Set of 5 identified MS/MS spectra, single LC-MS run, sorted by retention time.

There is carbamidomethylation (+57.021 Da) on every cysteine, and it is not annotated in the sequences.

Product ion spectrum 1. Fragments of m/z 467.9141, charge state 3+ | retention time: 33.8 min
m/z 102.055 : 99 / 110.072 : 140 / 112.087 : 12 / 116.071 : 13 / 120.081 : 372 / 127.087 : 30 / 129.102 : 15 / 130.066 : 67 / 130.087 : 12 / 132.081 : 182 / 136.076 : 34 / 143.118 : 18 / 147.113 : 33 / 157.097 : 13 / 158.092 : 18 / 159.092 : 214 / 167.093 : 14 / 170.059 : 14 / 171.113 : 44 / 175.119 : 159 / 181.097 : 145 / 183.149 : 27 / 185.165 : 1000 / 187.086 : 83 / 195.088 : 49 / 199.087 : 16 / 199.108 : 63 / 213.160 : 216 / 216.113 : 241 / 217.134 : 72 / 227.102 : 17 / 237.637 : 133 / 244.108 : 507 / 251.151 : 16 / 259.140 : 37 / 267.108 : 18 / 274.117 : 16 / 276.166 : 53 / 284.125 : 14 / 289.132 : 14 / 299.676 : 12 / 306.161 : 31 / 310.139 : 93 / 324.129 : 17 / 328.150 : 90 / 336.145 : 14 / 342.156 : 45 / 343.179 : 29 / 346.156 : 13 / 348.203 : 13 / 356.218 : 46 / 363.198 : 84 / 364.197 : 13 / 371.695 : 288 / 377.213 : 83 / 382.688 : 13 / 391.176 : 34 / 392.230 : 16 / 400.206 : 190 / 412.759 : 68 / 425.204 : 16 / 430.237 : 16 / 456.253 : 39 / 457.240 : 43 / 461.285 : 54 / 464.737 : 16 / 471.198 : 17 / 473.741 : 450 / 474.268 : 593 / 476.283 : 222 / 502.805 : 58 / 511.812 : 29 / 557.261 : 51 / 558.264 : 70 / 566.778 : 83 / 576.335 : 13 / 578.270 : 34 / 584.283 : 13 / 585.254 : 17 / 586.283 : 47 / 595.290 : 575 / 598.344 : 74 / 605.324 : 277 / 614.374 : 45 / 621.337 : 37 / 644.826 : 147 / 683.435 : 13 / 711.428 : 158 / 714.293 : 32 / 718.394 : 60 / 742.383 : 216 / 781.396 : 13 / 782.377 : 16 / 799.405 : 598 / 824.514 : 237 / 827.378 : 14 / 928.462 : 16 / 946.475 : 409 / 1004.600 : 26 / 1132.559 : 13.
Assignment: LVGWFGHELSTR, very strong
Elemental formula: C65H96N18O17 | Calculated mass: 1400.7201 Da | Explained intensity: 68% | Residues whose order the peaks leave open: none
Explained peaks: Imm-E 102.055; Imm-H 110.072; Imm-R-NH3 112.087; Imm-F 120.081; int. VG-CO 129.102; int. VG 157.097; y1-NH3 158.092; Imm-W 159.092; int. GH-CO 167.093; y1 175.119; a2 185.165; int. GH 195.088; b2 213.160; int. GW-CO 216.113; int. GW 244.108; y2-NH3 259.140; int. HE 267.108; y2 276.166; int. GHE 324.129; int. FGH 342.156; y3 363.198; y6++ 371.695; int. GWF 391.176; y7++ 400.206; y8-H2O++ 464.737; int. FGHE 471.198; y8++ 473.741; y4 476.283; y9-NH3++ 558.264; y9++ 566.778; y10-H2O++ 586.283; y10++ 595.290; y5 605.324; y11++ 644.826; y6 742.383; y7-H2O 781.396; y7-NH3 782.377; y7 799.405; y8-H2O 928.462; y8 946.475; y9 1132.559

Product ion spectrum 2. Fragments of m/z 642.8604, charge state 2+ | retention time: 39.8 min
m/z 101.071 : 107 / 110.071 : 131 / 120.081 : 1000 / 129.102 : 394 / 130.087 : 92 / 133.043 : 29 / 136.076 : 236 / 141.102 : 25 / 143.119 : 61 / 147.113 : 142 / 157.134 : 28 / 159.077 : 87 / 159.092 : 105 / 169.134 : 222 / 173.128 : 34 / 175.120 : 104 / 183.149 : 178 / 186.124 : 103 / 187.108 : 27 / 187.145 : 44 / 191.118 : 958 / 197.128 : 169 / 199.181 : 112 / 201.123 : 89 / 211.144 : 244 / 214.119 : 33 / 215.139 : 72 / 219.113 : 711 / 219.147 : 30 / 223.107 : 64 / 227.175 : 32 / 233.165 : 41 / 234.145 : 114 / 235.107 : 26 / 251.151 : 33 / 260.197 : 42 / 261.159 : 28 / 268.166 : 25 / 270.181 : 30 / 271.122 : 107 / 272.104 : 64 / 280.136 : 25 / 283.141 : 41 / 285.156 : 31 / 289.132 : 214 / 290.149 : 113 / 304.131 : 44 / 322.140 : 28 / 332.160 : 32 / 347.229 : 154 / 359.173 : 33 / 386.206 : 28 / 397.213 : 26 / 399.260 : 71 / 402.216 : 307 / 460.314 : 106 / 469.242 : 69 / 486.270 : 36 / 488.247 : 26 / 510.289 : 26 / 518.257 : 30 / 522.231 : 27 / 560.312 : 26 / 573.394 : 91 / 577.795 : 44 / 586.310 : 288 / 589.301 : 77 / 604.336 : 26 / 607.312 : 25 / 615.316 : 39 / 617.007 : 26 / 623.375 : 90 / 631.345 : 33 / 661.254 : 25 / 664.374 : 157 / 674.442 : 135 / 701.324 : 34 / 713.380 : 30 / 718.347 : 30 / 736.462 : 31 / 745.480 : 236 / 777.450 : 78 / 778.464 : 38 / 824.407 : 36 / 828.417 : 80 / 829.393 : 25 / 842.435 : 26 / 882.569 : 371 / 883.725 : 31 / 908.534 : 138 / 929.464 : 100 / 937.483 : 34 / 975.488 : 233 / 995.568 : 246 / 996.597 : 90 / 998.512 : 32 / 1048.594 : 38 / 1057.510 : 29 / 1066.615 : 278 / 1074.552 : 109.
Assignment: AFASYATIILSK, very strong
Elemental formula: C61H97N13O17 | Calculated mass: 1283.7125 Da | Explained intensity: 55% | Residues whose order the peaks leave open: A1-F2
Explained peaks: Imm-F 120.081; y1-H2O 129.102; y1-NH3 130.087; Imm-Y 136.076; y1 147.113; int. AS 159.077; int. LS-CO 173.128; int. TI-CO 187.145; a2 191.118; int. TI-H2O 197.128; int. II-CO 199.181; int. LS 201.123; int. TI 215.139; b2 219.113; int. II 227.175; y2 234.145; int. YA 235.107; b3 290.149; int. ASY-H2O 304.131; int. ASY 322.140; y3 347.229; b4-H2O 359.173; int. ATII 399.260; y4 460.314; b5-H2O 522.231; y5 573.394; y6 674.442; y7 745.480; y8 908.534; y9 995.568; y10-H2O 1048.594; y10 1066.615

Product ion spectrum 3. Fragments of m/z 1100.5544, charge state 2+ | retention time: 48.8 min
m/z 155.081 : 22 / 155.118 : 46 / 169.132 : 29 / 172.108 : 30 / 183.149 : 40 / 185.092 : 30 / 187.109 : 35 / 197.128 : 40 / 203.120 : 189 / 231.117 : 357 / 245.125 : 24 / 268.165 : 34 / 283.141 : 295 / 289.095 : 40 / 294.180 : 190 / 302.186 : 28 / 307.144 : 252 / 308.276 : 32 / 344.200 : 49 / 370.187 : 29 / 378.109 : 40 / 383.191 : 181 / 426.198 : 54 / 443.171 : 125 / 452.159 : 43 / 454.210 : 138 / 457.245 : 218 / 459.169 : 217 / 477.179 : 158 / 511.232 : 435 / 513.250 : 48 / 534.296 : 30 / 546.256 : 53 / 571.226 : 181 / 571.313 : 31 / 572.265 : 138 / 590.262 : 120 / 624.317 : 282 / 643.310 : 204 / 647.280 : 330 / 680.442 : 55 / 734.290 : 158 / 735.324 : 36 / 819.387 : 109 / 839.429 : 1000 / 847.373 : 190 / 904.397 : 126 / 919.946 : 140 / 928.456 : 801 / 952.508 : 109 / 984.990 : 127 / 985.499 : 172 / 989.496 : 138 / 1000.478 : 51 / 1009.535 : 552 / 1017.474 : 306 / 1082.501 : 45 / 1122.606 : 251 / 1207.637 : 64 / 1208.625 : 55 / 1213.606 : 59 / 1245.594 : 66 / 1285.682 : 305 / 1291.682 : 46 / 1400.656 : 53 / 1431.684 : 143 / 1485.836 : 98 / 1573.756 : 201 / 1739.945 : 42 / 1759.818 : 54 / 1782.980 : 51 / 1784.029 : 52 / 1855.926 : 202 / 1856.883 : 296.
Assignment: VMLPGQCQYLGLPVADYFK picked at isotope +1, strong
Elemental formula: C102H155N23O27S2 | Calculated mass: 2198.0904 Da | Explained intensity: 58% | Residues whose order the peaks leave open: V1-M2, P4-Q6, C7-Q8, P13-V14, F18-K19
Explained peaks: int. PG 155.081; int. PV-CO 169.132; int. PV 197.128; a2 203.120; b2 231.117; int. LPG 268.165; int. PGQ 283.141; int. QC 289.095; y2 294.180; b3 344.200; int. PVAD 383.191; int. PGQC 443.171; int. CQY 452.159; y3 457.245; int. PVADY 546.256; int. PGQCQ 571.226; y4 572.265; y5 643.310; int. PGQCQY 734.290; y7 839.429; y16-NH3++ 919.946; y16++ 928.456; y8 952.508; y17++ 984.990; y17++ 13C 985.499; y9 1009.535; y10 1122.606; y11 1285.682; y13 1573.756; y16 1855.926

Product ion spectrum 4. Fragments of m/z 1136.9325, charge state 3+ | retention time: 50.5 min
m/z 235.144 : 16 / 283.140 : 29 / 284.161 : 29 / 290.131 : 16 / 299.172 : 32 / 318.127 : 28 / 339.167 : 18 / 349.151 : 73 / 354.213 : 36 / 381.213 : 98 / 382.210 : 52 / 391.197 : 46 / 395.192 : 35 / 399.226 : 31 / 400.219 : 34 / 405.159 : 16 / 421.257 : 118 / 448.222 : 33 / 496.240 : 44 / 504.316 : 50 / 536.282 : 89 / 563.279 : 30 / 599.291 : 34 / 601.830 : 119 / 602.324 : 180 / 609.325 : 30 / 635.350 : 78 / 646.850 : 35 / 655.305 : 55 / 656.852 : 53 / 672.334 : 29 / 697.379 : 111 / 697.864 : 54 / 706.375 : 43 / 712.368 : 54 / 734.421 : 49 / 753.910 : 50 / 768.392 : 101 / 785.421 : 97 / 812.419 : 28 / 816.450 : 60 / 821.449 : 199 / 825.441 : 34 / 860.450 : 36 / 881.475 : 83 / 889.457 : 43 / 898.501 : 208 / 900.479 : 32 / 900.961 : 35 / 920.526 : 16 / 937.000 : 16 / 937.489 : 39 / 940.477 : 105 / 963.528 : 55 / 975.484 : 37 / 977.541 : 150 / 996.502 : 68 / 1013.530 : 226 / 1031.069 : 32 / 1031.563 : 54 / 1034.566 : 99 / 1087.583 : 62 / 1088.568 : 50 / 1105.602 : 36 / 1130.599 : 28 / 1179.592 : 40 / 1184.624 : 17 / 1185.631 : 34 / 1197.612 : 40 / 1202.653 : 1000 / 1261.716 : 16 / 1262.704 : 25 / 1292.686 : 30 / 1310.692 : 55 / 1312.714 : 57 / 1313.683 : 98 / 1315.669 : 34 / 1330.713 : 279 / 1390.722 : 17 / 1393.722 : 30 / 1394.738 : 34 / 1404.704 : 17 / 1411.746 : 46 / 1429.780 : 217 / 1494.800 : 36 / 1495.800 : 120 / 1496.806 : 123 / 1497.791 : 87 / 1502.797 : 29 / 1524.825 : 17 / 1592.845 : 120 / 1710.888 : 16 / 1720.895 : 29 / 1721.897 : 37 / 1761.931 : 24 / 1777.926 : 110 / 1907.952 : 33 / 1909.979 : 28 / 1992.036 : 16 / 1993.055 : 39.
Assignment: [+43.0058]-M[+15.9949]LSQPYLLDPSITLGQYVQPQGVSVVDFVR, strong
Elemental formula: C154H242N38O47S | Calculated mass: 3407.7435 Da | Explained intensity: 50% | Residues whose order the peaks leave open: M1-I12, T13-L14, F28-R30
Explained peaks: int. PQG 283.140; int. LGQ 299.172; int. GQY 349.151; int. PQGV 382.210; int. QYV 391.197; int. PSIT 399.226; int. TLGQ 400.219; y3 421.257; int. GQYV 448.222; y4 536.282; y11++ 601.830; y5 635.350; y12-H2O++ 656.852; y6 734.421; y7 821.449; y16++ 889.457; y8 920.526; y17-H2O++ 937.000; y17-NH3++ 937.489; y9 977.541; y10-H2O 1087.583; y10-NH3 1088.568; y10 1105.602; y11-NH3 1185.631; y11 1202.653; y12-H2O 1312.714; y12-NH3 1313.683; y12 1330.713; y13 1429.780; y14 1592.845; y15 1720.895; y15 13C 1721.897; y16 1777.926; y18 1992.036

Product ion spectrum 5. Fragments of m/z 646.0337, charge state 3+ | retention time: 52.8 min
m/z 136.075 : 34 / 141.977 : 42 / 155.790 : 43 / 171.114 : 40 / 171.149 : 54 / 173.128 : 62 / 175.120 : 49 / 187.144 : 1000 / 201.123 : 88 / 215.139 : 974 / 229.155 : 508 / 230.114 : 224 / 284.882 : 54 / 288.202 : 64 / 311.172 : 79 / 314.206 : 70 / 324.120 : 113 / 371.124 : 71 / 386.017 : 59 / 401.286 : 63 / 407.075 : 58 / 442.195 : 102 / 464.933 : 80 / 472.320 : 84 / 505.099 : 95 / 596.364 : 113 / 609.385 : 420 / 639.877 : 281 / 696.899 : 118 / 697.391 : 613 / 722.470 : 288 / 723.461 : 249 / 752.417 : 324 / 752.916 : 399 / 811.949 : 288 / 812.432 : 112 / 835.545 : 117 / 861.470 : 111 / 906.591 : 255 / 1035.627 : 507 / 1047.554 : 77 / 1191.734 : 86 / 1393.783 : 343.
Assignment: TLVTQN[+0.9840]SGVEALIHAILR, strong
Elemental formula: C85H146N24O27 | Calculated mass: 1935.0789 Da | Explained intensity: 77% | Residues whose order the peaks leave open: T1-L2, T4-Q5, G8-V9
Explained peaks: int. VT-CO 173.128; y1 175.120; a2 187.144; int. VT 201.123; b2 215.139; int. TQ 230.114; y2 288.202; b3 314.206; y3 401.286; y4 472.320; y11++ 596.364; y5 609.385; y12++ 639.877; y13++ 697.391; y6 722.470; y14-H2O++ 752.417; y14-NH3++ 752.916; y15++ 811.949; y7 835.545; y16++ 861.470; y8 906.591; y9 1035.627; y11 1191.734; y13 1393.783

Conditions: The sample under study is from Homo sapiens. Sample conditions: run type: fraction series; strain: MHCC97H; material: cells; health: hepatocellular carcinoma; method: Q Exactive, data-dependent LC-MS/MS; fraction: fraction 18. Fragmentation type: HCD.